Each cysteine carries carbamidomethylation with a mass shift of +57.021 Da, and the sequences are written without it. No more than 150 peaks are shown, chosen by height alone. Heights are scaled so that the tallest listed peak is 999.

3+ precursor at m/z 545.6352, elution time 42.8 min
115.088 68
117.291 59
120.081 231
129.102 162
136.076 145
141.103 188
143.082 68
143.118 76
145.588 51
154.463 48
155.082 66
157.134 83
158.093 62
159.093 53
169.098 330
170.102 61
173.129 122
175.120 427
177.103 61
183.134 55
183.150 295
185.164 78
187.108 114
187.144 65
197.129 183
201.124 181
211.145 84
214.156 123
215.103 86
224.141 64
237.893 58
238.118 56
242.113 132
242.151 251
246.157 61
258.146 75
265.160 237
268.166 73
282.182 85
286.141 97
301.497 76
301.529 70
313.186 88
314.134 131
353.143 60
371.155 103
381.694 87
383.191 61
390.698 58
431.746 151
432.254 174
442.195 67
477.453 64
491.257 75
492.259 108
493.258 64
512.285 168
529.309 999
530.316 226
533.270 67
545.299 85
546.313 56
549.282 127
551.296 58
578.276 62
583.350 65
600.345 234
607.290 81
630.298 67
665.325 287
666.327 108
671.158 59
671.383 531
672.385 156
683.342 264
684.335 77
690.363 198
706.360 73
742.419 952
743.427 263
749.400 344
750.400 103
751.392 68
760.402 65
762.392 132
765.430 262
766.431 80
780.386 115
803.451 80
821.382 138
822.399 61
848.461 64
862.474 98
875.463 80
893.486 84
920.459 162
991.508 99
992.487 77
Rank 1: QLAGPTDPIAAAPGSIR
Conf.: 0.99
Modified residues: none; Chemical formula: C71H119N21O23; Precursor error: +3.1 ppm; Bond coverage: 10 of 16; Organism: Streptomyces peucetius
Peaks accounted for: int. AA-CO = 115.09 | int. AP-CO = 141.10 | int. AA = 143.08 | int. GP = 155.08 | y(1)-NH3 = 158.09 | int. AP = 169.10 | int. AP iso1 = 170.10 | int. SI-CO = 173.13 | y(1) = 175.12 | int. PI-CO = 183.15 | int. SI = 201.12 | int. PI = 211.15 | a(2) = 214.16 | b(2)-H2O = 224.14 | int. PGS = 242.11 | b(2) = 242.15 | int. GSI = 258.15 | y(5)++ = 265.16 | int. PIA = 282.18 | b(3) = 313.19 | int. PTD = 314.13 | int. GPTD = 371.16 | y(4) = 432.25 | y(5)-NH3 = 512.29 | y(5) = 529.31 | y(5) iso1 = 530.32 | y(6) = 600.35 | b(7)-H2O = 665.33 | b(7)-H2O iso1 = 666.33 | y(7) = 671.38 | y(7) iso1 = 672.39 | b(7) = 683.34 | y(8) = 742.42 | y(8) iso1 = 743.43 | b(8)-H2O = 762.39 | b(8) = 780.39 | b(9)-H2O = 875.46 | b(9) = 893.49

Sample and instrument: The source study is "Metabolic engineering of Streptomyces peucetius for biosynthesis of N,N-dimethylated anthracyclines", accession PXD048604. Sample source (organism): Streptomyces peucetius subsp. caesius. The industrial Streptomyces peucetius strain G001 was engineered with aclarubicin and rhodomycin pathway genes and a dnrS deletion to produce N,N-dimethylated anthracyclines. Label-free quantitative proteomics of the engineered strain MAG304, grown in E1 medium and harvested after 2, 3 or 4 days, was used to check whether the P450 DoxA is abundant enough. The peptides come from proteins digested with trypsin. For these measurements the instrument was Q Exactive HF and fragmentation was done by HCD.